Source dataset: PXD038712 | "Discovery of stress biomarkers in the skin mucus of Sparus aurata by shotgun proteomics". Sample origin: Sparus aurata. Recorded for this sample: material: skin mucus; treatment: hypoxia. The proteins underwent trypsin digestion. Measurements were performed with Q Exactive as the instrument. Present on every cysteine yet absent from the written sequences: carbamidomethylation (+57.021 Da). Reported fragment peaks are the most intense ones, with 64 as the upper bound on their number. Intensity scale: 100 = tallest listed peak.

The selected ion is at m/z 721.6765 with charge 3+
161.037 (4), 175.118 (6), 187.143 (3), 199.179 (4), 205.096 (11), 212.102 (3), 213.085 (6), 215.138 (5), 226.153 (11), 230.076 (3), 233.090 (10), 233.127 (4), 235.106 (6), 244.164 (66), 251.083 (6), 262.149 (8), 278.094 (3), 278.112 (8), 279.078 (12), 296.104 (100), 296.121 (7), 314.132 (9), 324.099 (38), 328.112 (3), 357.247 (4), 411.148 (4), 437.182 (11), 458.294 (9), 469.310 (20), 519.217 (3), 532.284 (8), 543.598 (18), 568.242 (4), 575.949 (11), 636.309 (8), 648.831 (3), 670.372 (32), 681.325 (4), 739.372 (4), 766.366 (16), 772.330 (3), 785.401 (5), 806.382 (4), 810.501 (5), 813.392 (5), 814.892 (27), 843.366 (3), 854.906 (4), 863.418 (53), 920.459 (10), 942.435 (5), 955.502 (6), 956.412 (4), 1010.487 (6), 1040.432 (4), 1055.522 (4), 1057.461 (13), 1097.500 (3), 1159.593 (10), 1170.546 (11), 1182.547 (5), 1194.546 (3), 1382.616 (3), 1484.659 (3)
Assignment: CYITSQNHGFAVDPDTLPK
Reliability: very high, 99%
Mods: only the fixed ones; Mass error: -1.2 ppm; Intensity explained: 52%; Backbone bonds with an ion: 11 of 18; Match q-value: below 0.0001; Precursor neutral mass: 2162.008 Da; Order taken from the database: C1-Y2, S5-N7, G9-F10, A11-V12, P14-D15, P18-K19
Peak identities:
internal IT-CO: 187.143
internal GF: 205.096
internal DP: 213.085
internal IT: 215.138
y2-H2O: 226.153
y2: 244.164
a2: 296.104
internal PDT-H2O: 296.121
internal PDT: 314.132
b2: 324.099
internal DPD: 328.112
y3: 357.247
b3: 437.182
y4: 458.294
y12²⁺: 648.831
y6: 670.372
y7: 785.401
y15²⁺: 813.392
y16-H2O²⁺: 854.906
y17²⁺: 920.459
y9: 955.502
y11: 1159.593